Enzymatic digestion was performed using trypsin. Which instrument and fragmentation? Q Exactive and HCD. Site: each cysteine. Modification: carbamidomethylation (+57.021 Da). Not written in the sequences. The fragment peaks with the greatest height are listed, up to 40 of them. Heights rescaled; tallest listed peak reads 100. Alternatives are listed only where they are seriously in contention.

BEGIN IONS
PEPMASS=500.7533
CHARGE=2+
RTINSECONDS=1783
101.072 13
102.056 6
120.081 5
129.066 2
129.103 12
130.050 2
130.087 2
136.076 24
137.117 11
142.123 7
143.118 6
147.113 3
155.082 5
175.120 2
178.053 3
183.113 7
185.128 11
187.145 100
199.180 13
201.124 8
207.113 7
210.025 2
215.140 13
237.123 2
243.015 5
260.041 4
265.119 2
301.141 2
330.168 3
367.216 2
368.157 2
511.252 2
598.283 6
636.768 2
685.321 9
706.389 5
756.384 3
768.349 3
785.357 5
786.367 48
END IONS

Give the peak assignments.
mz,ion
185.128,y1
511.252,y3
598.283,y4
685.321,y5
786.367,y6
215.140,b2
768.349,y6-H2O
187.145,a2
136.076,imm Y

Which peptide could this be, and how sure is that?
TITSSYYR[Label:13C(6)15N(4)]
Estimated confidence: firm
Competing matches: nothing close